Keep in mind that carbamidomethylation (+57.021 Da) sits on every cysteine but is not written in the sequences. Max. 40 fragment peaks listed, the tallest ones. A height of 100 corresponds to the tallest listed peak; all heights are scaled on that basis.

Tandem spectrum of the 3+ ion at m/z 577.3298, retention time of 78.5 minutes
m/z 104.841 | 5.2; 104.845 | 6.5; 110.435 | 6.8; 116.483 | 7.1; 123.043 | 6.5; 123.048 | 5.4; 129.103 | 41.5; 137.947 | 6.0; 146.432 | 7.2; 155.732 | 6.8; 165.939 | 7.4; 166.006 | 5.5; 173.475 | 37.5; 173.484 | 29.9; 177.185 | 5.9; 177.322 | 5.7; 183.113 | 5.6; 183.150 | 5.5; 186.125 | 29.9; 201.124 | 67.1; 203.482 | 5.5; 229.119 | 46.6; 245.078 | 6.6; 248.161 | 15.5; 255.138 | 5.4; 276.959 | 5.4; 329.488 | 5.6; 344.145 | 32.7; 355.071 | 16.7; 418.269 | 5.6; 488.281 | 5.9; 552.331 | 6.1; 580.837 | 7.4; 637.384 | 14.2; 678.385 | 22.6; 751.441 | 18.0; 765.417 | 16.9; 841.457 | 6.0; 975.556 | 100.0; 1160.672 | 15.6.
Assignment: VEDIIGKPLSPYAVTK, confident
Modified residues: none
Molecular formula: C80H132N18O24
Monoisotopic mass: 1728.9662 Da
Mass error: +0.8 ppm
Cleavages seen: 10 of 15
Protein: NAD-dependent epimerase/dehydratase family protein (DVU_0319, Q72F95)
Location: 154-169
Organism: Nitratidesulfovibrio vulgaris
Observed mass: 1728.968 Da
Labelled peaks: 975.556 is y9 | 201.124 is a2 | 229.119 is b2 | 129.103 is y1-H2O | 344.145 is b3 | 186.125 is internal-GK | 678.385 is y6 | 751.441 is y14++ | 765.417 is y7 | 1160.672 is y11 | 248.161 is y2 | 637.384 is y12++ | 580.837 is y11++ | 245.078 is internal-ED | 552.331 is y10++ | 488.281 is y9++ | 418.269 is y4

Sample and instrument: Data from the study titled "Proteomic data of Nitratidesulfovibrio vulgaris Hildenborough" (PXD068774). This one is from Nitratidesulfovibrio vulgaris str. Hildenborough. Sample details: strain: Hildenborough DSM 644; material: whole cell pellet; treatment: no sulfamethoxazole; dose: 0 µM; medium: hydrogen, acetate, sulfate; time: day 31, late stationary phase; extract: tryptic digest of crude extract. The digesting enzyme was trypsin. Instrument: Orbitrap Fusion (fragmentation by HCD).